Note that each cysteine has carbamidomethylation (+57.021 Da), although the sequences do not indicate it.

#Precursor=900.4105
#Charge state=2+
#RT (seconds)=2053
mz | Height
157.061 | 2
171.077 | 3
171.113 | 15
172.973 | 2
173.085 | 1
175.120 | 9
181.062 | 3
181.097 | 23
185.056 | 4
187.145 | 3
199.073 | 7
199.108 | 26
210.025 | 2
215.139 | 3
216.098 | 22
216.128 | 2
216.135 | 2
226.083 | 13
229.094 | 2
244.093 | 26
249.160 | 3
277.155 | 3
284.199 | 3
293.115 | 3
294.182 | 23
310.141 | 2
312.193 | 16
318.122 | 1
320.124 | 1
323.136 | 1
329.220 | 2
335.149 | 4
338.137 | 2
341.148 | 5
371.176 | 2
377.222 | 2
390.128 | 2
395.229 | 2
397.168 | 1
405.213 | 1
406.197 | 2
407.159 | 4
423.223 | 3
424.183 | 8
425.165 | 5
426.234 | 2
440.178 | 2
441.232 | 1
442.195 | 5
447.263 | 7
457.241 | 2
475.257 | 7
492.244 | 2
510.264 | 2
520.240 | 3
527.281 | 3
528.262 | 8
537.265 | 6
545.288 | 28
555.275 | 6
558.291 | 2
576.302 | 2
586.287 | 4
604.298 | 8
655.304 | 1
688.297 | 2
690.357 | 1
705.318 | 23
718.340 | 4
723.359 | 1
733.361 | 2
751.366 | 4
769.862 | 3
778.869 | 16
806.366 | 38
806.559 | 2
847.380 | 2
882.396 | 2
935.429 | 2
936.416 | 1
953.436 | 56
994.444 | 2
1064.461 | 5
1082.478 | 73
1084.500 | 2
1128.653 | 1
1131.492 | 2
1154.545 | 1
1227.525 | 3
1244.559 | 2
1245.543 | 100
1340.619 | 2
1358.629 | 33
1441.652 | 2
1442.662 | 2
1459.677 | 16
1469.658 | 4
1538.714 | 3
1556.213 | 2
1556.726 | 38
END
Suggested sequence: NEPTLYEFTCPLCR (0.99)
Molecular formula: C78H118N20O25S2
Mass error: +2.6 ppm
Matched intensity: 87%
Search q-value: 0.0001
Neutral mass: 1798.806 Da
Residues whose order the peaks leave open: N1-E2, P11-L12
Ions assigned:
* 1245.543 = y_9
* 1082.478 = y_8
* 953.436 = y_7
* 1556.726 = y_12
* 806.366 = y_6
* 1358.629 = y_10
* 545.288 = y_4
* 199.108 = int. PT
* 244.093 = b_2
* 294.182 = int. PTL-H2O
* 181.097 = int. PT-H2O
* 705.318 = y_5
* 216.098 = a_2
* 778.869 = y_12^2+
* 1459.677 = y_11
* 312.193 = int. PTL
* 171.113 = int. PT-CO
* 226.083 = b_2-H2O
* 175.120 = y_1
* 424.183 = b_4-H2O
* 528.262 = y_4-NH3
* 604.298 = int. PTLYE
* 475.257 = int. PTLY
* 555.275 = b_5
* 537.265 = b_5-H2O
* 1064.461 = y_8-H2O
* 442.195 = b_4
* 341.148 = b_3
* 425.165 = b_4-NH3
* 335.149 = y_2
* 751.366 = int. PTLYEF
* 718.340 = b_6
* 769.862 = y_12-H2O^2+
* 215.139 = int. TL
* 277.155 = int. LY
* 249.160 = int. LY-CO
* 1538.714 = y_12-H2O
* 293.115 = int. YE
* 527.281 = a_5
* 187.145 = int. TL-CO
* 1227.525 = y_9-H2O
* 1442.662 = y_11-H2O 13C
* 935.429 = y_7-H2O
* 1441.652 = y_11-H2O
* 688.297 = y_5-NH3
* 847.380 = b_7
* 371.176 = int. CPL
* 406.197 = int. LYE
* 1340.619 = y_10-H2O
* 936.416 = y_7-NH3
* 318.122 = y_2-NH3
* 323.136 = b_3-H2O
* 441.232 = int. EPTL

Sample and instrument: Enzymatic digestion was performed using trypsin. The technique used to fragment the peptides was HCD.